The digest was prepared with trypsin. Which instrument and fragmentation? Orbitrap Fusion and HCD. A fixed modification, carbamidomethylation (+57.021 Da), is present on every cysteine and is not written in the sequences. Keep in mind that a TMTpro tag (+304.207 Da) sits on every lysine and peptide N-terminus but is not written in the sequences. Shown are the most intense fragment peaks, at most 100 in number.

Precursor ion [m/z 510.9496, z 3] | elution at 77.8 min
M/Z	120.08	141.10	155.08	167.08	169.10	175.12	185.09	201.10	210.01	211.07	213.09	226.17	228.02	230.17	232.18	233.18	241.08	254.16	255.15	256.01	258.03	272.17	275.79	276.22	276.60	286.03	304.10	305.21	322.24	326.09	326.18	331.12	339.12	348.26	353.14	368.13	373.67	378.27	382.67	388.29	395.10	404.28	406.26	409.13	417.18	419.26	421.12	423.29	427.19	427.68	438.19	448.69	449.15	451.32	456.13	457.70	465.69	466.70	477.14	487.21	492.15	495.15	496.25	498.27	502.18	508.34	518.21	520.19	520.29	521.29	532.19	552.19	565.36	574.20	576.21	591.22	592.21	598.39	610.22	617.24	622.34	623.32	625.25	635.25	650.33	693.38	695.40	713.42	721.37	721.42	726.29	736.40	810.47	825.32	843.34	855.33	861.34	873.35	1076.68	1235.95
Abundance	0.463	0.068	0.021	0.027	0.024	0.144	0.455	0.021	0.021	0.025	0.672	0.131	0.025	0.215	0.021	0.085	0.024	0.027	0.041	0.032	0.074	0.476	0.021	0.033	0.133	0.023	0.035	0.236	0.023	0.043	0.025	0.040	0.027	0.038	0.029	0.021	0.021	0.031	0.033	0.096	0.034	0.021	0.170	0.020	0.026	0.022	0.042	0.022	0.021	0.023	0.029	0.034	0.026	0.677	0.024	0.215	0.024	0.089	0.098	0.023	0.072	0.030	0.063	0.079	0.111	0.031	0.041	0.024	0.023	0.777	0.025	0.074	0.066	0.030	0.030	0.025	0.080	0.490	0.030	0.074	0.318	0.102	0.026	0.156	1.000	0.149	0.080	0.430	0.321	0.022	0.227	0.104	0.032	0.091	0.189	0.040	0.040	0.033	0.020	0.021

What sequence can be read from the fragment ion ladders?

Charge 3+ and m/z 510.9496 put the neutral mass of the precursor at 1529.827 Da.

y ions read from the C-terminal end; the starting point is water plus a proton (19.018):
y1 451.32: +432.30 = K(+304.21)
y2 598.39: +147.07 = F
y3 713.42: +115.03 = D
y4 810.47: +97.05 = P
Difference between MH+ and the last y ion: 720.36 = a gap that this step does not resolve

b ions read from the N-terminal end; the starting point is a proton (1.007):
b1 406.26: +405.25 = T with the terminal +304.21
b2 521.29: +115.03 = D
b3 650.33: +129.04 = E
b4 721.37: +71.04 = A

We match the spectrum to TDEAPDFK, calculated mass 1529.822 Da.

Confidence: 0.99
Identified fragments: 650.33 = b3, 521.29 = b2, 451.32 = y1, 213.09 = int. PD, 598.39 = y2, 120.08 = immonium F, 185.09 = int. PD-28, 713.42 = y3, 721.37 = b4, 622.34 = a3, 305.21 = cleaved tag, 406.26 = b1, 693.38 = a4, 226.17 = y1(2+), 695.40 = y3-18, 141.10 = int. AP-28, 810.47 = y4, 378.27 = a1, 169.10 = int. AP